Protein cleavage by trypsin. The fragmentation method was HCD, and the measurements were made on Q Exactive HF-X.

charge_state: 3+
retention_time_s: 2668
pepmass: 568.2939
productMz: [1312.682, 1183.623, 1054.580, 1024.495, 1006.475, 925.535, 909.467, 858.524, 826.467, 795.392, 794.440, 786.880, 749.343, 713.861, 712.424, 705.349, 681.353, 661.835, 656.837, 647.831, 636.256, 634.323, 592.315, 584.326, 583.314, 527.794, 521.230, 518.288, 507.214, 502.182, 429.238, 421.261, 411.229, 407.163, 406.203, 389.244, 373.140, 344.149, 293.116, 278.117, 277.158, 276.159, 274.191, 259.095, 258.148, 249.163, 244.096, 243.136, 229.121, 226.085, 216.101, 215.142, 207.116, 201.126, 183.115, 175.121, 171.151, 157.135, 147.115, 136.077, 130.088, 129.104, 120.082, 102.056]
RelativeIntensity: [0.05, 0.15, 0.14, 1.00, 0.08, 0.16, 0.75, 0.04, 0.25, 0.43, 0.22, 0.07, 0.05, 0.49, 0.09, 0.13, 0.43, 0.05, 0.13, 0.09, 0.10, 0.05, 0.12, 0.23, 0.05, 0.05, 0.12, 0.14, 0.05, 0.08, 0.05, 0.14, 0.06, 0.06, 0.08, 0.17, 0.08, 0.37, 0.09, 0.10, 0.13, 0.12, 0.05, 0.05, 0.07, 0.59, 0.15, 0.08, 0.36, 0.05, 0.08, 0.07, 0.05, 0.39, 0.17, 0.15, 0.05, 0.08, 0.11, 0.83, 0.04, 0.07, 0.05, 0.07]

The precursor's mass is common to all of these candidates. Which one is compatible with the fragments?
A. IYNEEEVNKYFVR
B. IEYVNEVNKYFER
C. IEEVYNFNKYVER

Candidate A. Ion matches (b and y): 15 for A, 4 for B and 3 for C.

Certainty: near certain, 99%
Peak annotations: Imm-Y = 136.077; a2+ = 249.163; y11++ = 713.861; y12++ = 795.392; EV-CO internal = 201.126; EV internal = 229.121; y6+ = 826.467; y4+ = 584.326; y7+ = 925.535; y1+ = 175.121; y9+ = 1183.623; NE internal = 244.096; y8+ = 1054.580; y3+ = 421.261; y10++ = 656.837; y11-NH3++ = 705.349; b2+ = 277.158; y9++ = 592.315; YN internal = 278.117; y5+ = 712.424; y10-H2O++ = 647.831; NE-CO internal = 216.101; NEE internal = 373.140; NEEE internal = 502.182; y12-NH3++ = 786.880; Imm-E = 102.056; YNE internal = 407.163; y2+ = 274.191; y8++ = 527.794; EE internal = 259.095; y9-H2O++ = 583.314; Imm-F = 120.082; NE-H2O internal = 226.085